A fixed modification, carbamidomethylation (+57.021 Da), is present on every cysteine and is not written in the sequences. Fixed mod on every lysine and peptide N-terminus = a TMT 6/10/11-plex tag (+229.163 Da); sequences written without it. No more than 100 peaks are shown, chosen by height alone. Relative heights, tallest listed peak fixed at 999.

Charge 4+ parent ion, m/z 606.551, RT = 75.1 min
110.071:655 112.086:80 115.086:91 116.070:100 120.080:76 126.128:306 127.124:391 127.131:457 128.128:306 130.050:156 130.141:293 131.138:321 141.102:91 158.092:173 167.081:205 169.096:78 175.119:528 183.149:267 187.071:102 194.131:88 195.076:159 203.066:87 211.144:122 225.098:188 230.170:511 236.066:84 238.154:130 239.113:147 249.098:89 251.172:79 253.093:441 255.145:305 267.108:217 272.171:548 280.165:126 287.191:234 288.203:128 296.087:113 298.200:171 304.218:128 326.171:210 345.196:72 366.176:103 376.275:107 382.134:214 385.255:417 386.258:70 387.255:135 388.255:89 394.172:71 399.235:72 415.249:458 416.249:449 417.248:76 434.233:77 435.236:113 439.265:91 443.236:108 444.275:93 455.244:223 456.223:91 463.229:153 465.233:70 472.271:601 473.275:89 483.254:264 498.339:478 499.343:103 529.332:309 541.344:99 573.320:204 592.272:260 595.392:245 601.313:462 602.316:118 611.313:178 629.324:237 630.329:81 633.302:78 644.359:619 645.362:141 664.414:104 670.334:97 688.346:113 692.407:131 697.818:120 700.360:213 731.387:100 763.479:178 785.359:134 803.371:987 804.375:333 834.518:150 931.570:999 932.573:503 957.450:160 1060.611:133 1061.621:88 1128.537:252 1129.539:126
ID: GQGESDPLDHEPAVS[Phospho]PLLPR
Est. probability: 99%
Modified residues: phosphorylation on S15
Elemental formula: C99[13C]4H165N27[15N]O37P
Calculated mass: 2422.1733 Da
Matched intensity: 74%
Backbone bonds with an ion: 14 of 19
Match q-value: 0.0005
Protein's organism: Homo sapiens
Order not fixed by the main ion series: P7-D9, P12-S15
What each peak is: 931.57 [y9-H3PO4+]; 803.37 [b6+]; 110.07 [imm. H]; 472.27 [b3+]; 272.17 [y2+]; 175.12 [y1+]; 230.17 [tag ion]; 932.57 [y9-H3PO4+ isotope]; 498.34 [y4+]; 601.31 [b4+]; 415.25 [b2+]; 127.13 [tag reporter]; 253.09 [internal DH]; 385.26 [y3+]; 127.12 [tag reporter]; 804.38 [b6+ isotope]; 131.14 [tag reporter]; 126.13 [tag reporter]; 128.13 [tag reporter]; 255.15 [y2-NH3+]; 130.14 [tag reporter]; 183.15 [internal PL-CO]; 592.27 [internal PLDHE]; 1128.54 [b9+]; 595.39 [y5+]; 287.19 [b1+]; 455.24 [b3-NH3+]; 267.11 [internal HE]; 382.13 [internal DHE]; 326.17 [internal DPL]; 573.32 [a4+]; 225.10 [internal DH-CO]; 763.48 [y7-H3PO4+]; 158.09 [y1-NH3+]; 298.20 [y5++]; 463.23 [internal PLDH]; 834.52 [y8-H3PO4+]; 239.11 [internal HE-CO]; 387.26 [a2+]; 785.36 [b6-H2O+]; 1060.61 [y10-H3PO4+]; 1129.54 [b9+ isotope]; 211.14 [internal PL]; 697.82 [b11++]; 602.32 [b4+ isotope]; 688.35 [b5+]; 664.41 [y6-H3PO4+]; 499.34 [y4+ isotope]; 366.18 [internal LDH]; 187.07 [internal GE]; 670.33 [b5-H2O+]; 444.28 [a3+]; 141.10 [internal PA-CO]; 473.28 [b3+ isotope]; 249.10 [internal HE-H2O]; 1061.62 [y10-H3PO4+ isotope]; 203.07 [internal SD]; 112.09 [imm. R-NH3]; 633.30 [b10++]; 169.10 [internal PA]; 386.26 [y3+ isotope]

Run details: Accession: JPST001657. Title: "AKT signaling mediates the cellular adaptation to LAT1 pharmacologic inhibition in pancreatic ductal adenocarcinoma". The sample originates from Homo sapiens. Digestion protease: trypsin. These spectra were measured on Q Exactive.